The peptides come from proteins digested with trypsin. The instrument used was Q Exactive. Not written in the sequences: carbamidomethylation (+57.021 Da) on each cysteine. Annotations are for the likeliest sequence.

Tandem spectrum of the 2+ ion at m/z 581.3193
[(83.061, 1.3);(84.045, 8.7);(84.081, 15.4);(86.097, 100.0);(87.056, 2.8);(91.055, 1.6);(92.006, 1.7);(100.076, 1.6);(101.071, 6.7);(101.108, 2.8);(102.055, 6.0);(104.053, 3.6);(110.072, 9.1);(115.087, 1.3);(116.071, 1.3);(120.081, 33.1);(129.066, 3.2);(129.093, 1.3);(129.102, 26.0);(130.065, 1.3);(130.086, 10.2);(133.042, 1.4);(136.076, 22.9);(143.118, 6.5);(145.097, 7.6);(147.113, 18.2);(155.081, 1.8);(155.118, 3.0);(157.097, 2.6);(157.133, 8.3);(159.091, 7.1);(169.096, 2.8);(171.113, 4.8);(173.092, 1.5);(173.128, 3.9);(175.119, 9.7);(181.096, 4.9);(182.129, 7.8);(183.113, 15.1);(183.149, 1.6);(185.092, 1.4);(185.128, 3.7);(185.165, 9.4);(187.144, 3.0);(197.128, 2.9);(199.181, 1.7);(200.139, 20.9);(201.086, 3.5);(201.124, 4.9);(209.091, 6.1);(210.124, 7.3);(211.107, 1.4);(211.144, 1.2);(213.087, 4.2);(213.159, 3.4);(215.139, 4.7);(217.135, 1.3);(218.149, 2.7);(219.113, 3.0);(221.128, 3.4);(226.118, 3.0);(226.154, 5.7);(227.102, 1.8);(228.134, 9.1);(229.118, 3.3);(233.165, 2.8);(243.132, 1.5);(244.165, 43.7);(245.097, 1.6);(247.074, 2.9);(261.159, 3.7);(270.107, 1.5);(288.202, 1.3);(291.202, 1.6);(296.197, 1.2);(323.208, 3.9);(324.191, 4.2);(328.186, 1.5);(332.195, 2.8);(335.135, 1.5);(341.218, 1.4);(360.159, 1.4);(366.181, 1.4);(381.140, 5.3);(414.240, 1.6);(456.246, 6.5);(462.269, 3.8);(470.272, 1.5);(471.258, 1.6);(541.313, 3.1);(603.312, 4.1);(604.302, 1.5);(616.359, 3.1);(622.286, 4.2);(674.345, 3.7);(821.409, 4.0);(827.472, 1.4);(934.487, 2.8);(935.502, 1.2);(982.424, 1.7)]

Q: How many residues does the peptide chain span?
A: Residues: 11.

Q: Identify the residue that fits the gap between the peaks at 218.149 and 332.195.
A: For a gap of 114.046, the match is asparagine (N), with residue mass 114.043.

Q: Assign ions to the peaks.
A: {"84.045": "imm(E-H2O)", "84.081": "imm(K-NH3)", "86.097": "imm(L/I)", "87.056": "imm(N)", "101.071": "imm(Q)", "101.108": "imm(K)", "102.055": "imm(E)", "120.081": "imm(F)", "129.102": "y1-H2O", "130.086": "y1-NH3", "147.113": "y1", "200.139": "a2", "201.124": "y2-NH3", "210.124": "b2-H2O", "211.107": "b2-NH3", "218.149": "y2", "228.134": "b2", "323.208": "b3-H2O", "324.191": "b3-NH3", "332.195": "y3", "341.218": "b3", "821.409": "y8"}

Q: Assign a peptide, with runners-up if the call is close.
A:
1. VQLGEGVFNAK	90%